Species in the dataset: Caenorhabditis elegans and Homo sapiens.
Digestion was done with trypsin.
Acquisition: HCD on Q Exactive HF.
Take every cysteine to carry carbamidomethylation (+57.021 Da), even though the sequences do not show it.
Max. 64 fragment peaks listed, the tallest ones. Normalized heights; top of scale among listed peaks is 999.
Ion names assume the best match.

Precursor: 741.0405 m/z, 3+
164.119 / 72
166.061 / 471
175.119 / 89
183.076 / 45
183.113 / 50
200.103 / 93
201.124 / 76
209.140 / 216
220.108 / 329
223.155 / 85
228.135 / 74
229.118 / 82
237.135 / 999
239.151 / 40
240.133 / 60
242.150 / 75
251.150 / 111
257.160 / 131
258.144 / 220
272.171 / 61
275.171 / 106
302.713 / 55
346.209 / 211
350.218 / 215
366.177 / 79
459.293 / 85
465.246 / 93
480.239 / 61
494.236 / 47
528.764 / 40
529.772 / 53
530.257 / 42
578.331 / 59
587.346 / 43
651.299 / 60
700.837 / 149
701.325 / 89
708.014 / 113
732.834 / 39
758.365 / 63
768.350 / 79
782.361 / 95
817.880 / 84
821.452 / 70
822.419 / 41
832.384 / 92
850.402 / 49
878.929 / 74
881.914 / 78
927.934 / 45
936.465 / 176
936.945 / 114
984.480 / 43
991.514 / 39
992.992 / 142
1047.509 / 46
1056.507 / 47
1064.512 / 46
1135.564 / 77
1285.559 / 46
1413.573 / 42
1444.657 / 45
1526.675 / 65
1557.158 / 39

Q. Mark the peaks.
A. 237.135 [b2]; 258.144 [y2-NH3]; 209.140 [a2]; 350.218 [b3]; 346.209 [y3]; 700.837 [b13++]; 992.992 [y18++]; 257.160 [y2-H2O]; 708.014 [y19+++]; 251.150 [internal HL]; 275.171 [y2]; 782.361 [b14++]; 200.103 [internal QA]; 465.246 [b4]; 459.293 [y4]; 223.155 [internal HL-CO]; 817.880 [b15++]; 229.118 [internal LD]; 366.177 [internal HLD]; 881.914 [b16++]; 1135.564 [y10]; 201.124 [internal LD-CO]; 242.150 [internal IQ]; 878.929 [y16++]; 821.452 [y7]; 758.365 [y14++]; 578.331 [b5]; 1047.509 [y9-NH3]; 927.934 [y17-NH3++]; 587.346 [y5]; 984.480 [y18-NH3++]

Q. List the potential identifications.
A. VHLDIQAGDHAQDYAQIAQK
How sure: very high, 99%